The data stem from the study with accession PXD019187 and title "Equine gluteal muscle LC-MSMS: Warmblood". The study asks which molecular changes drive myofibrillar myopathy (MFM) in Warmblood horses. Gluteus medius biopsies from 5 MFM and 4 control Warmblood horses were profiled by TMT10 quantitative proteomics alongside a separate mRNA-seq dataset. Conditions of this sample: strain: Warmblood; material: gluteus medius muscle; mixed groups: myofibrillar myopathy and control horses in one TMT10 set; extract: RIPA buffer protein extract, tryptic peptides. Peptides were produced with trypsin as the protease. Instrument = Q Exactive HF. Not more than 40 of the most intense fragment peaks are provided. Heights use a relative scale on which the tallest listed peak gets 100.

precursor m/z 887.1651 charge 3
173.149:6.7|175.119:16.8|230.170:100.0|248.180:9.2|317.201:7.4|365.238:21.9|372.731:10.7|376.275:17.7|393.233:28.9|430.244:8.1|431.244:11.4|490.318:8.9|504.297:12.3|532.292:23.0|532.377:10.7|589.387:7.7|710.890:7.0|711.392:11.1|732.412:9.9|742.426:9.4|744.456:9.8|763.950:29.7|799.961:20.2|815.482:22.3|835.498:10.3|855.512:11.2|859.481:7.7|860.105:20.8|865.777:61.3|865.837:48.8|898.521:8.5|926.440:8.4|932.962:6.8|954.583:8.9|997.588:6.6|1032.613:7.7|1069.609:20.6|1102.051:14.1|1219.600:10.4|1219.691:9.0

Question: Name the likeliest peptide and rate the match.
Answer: [+229.1629]-SNTPILVDGK[+229.1629]DVM[+15.9949]PEVNK[+229.1629] - 99%

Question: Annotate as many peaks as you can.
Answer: intact tag (230.170), prec-CH4SO+++ (865.837), b3 (532.292), y5 (815.482), b8 (1069.609), b11++ (799.961), y1 (376.275), a3 (504.297), b2 (431.244), b6 (855.512), b5 (742.426), y2 (490.318), b7 (954.583), y6-CH4SO (898.521), y3 (589.387), b1 (317.201), y7-CH4SO (997.588)

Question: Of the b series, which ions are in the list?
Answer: b1, b2, b3, b5, b6, b7, b8 and b11.

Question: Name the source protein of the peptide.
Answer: Glucose-6-phosphate isomerase (GPI, A0A9L0SXU9), residues 195 to 212.

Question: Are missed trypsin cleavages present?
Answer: 1, namely after K10.

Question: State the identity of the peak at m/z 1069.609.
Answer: What appears at m/z 1069.609 is b8, namely the first 8 residues (SNTPILVD), charge 1+.